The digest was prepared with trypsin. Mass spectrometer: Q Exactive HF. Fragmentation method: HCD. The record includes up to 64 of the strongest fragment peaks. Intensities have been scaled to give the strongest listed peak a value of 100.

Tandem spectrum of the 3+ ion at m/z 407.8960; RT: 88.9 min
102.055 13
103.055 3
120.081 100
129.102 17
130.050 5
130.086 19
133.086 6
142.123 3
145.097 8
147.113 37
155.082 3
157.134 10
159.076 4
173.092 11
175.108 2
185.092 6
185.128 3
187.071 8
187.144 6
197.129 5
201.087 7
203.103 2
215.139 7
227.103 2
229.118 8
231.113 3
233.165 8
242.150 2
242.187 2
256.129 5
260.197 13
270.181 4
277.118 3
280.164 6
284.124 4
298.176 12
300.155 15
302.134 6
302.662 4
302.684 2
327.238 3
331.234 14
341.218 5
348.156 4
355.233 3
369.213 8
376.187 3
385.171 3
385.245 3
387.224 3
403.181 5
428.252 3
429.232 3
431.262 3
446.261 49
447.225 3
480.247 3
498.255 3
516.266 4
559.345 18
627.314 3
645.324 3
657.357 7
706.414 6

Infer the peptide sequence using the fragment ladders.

For precursor m/z 407.8960 and charge 3+: neutral mass 1220.666 Da.

The y series is read from the C-terminus and starts from water plus a proton (19.018):
y1 147.113: +128.095 = K
y2 260.197: +113.084 = L/I
y3 331.234: +71.037 = A
y4 446.261: +115.027 = D
y5 559.345: +113.084 = L/I
y6 706.414: +147.069 = F
From the final y ion to the whole peptide (MH+): 515.26 = a gap (residues unknown)

The b-ion series, read from the N-terminus, with a start of 1.007 (one proton):
b2 215.139: +214.132 = a gap that fits L/I + T (order open)
b4 387.224: +172.085 = a gap that fits A + T (order open)
b5 516.266: +129.042 = E

From these steps alone: [gap 214.132][gap 172.085]EFLDALK. L = Leu or Ile.

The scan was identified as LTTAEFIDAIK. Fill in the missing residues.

214.132 Da is LT, whose residues add up to 214.132.
172.085 Da is TA, whose residues add up to 172.085.
Whole peptide: calculated 1220.665 Da, measured 1220.666.

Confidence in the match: 0.99
What each peak is:
| m/z | ion |
|---|---|
| 147.11 | y(1)+ |
| 260.20 | y(2)+ |
| 331.23 | y(3)+ |
| 446.26 | y(4)+ |
| 559.35 | y(5)+ |
| 706.41 | y(6)+ |
| 215.14 | b(2)+ |
| 387.22 | b(4)+ |
| 516.27 | b(5)+ |
| 129.10 | y(1)-H2O+ |
| 130.09 | y(1)-NH3+ |
| 242.19 | y(2)-H2O+ |
| 428.25 | y(4)-H2O+ |
| 429.23 | y(4)-NH3+ |
| 197.13 | b(2)-H2O+ |
| 298.18 | b(3)-H2O+ |
| 369.21 | b(4)-H2O+ |
| 498.26 | b(5)-H2O+ |
| 645.32 | b(6)-H2O+ |
| 187.14 | a(2)+ |
| 145.10 | int(TA-CO) |
| 155.08 | int(TA-H2O) |
| 157.13 | int(AI-CO) |
| 159.08 | int(DA-CO) |
| 173.09 | int(TA) |
| 175.11 | int(TT-CO) |
| 185.09 | int(TT-H2O) |
| 185.13 | int(AI) |
| 187.07 | int(DA) |
| 201.09 | int(AE) |
| 203.10 | int(TT) |
| 229.12 | int(ID) |
| 277.12 | int(EF) |
| 284.12 | int(TAE-H2O) |
| 300.16 | int(IDA) |
| 302.13 | int(TAE) |
| 348.16 | int(AEF) |
| 376.19 | int(FID) |
| 403.18 | int(TTAE) |
| 447.23 | int(FIDA) |
| 102.06 | imm E |
| 120.08 | imm F |